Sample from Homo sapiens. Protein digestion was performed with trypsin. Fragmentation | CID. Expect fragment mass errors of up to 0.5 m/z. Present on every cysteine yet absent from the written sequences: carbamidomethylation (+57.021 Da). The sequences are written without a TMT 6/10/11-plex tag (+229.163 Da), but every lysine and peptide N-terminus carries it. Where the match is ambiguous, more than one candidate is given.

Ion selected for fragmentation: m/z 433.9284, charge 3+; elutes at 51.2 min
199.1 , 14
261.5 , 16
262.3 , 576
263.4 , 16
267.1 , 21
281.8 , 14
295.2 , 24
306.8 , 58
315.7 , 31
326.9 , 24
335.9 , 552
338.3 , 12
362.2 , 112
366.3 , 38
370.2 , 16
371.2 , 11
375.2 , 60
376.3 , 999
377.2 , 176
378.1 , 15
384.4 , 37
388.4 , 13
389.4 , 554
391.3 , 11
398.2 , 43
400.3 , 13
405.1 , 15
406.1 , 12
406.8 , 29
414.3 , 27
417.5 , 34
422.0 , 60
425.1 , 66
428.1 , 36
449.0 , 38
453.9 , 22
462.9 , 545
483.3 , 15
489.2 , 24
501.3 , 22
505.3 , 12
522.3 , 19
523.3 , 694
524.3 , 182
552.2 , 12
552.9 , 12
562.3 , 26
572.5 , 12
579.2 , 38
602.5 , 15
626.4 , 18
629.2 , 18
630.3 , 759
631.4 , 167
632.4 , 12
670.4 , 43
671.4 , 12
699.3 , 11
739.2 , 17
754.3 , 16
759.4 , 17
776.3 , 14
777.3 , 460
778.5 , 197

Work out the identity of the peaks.
376.3 -> y1, 523.3 -> y2, 262.3 -> y2 2+, 670.4 -> y3, 335.9 -> y3 2+, 414.3 -> b2, 501.3 -> b3, 630.3 -> b4, 315.7 -> b4 2+, 777.3 -> b5, 389.4 -> b5 2+, 462.9 -> b6 2+, 306.8 -> b4-H2O 2+, 377.2 -> y1 isotope, 524.3 -> y2 isotope, 631.4 -> b4 isotope, 671.4 -> y3 isotope, 778.5 -> b5 isotope

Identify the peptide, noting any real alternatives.
  ALSEFFK (very likely, 90%)

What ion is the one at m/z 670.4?
Ion y3 is the peak at m/z 670.4: the last 3 residues (FFK), charge 1+.

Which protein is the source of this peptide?
Isoform 8 of Filamin-B (FLNB, O75369-8), residues 1478 to 1484.

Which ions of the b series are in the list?
b2, b3, b4, b5 and b6.